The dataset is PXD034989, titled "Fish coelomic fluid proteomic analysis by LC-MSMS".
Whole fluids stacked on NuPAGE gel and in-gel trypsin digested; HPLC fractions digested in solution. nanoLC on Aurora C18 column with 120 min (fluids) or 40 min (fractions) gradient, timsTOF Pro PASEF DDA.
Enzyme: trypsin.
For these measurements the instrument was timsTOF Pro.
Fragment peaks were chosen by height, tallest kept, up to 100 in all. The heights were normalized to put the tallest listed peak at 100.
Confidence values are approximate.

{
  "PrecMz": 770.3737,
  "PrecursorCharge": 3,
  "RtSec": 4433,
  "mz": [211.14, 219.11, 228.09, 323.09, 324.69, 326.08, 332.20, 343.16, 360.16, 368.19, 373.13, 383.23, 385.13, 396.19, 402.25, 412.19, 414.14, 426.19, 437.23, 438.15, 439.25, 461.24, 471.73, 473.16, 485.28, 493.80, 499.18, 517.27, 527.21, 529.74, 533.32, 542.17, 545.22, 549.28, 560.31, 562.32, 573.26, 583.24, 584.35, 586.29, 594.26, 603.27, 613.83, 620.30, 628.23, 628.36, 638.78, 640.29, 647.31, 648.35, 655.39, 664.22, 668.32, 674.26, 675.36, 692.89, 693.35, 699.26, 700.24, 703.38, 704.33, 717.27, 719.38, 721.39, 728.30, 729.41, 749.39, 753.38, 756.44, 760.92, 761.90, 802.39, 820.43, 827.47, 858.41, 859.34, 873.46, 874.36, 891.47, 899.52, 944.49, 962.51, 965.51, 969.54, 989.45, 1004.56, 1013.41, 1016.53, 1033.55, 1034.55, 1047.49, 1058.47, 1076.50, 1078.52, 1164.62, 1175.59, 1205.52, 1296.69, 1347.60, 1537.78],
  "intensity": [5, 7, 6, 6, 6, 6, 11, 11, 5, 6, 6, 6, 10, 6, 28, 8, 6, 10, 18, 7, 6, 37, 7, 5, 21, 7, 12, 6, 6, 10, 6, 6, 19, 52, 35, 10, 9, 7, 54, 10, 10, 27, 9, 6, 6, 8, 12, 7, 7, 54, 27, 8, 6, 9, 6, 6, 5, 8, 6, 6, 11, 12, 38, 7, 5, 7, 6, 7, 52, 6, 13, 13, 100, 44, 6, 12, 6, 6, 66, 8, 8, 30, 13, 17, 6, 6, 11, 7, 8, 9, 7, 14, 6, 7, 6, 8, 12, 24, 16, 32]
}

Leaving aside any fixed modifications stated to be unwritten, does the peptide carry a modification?
Yes, as follows: oxidation on M19.

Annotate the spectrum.
y4 402.25, y5 +M(+15.99) 549.28, y6 +V 648.35, y7 +A 719.38, y8 +T 820.43, y9 +A 891.47, y10 +A 962.51, y11 +A 1033.55, y11²⁺ 517.27, b2 +AF 219.11, b3 +L 332.20, b4 +E 461.24, b5 +V 560.31, b9 989.45, b10 +S 1076.50, b11 +E 1205.52, b13 +AA 1347.60, y5-CH4SO 485.28, y6-CH4SO 584.35, y7-CH4SO 655.39, y8-CH4SO 756.44, y9-CH4SO 827.47, y9-H2O 873.46, y9-H2O²⁺ 437.23, y10-H2O 944.49, y11-CH4SO 969.54, y11-NH3 1016.53, b10-H2O 1058.47, int. EVN 343.16, int. NEE 373.13, y11 isotope 1034.55

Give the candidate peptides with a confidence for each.
AFLEVNEEGSEAAAATAVM(+15.99)AVGR (very high)

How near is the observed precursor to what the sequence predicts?
Against the calculated m/z of 770.3741, the error is -0.5 ppm.

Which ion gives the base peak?
Peak at m/z 820.43, assigned y8: the last 8 residues (TAVMAVGR), charge 1+.

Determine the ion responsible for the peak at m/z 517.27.
m/z 517.27 is y11²⁺: the last 11 residues (AAATAVMAVGR), charge 2+.

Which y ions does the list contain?
y4, y5, y6, y7, y8, y9, y10 and y11.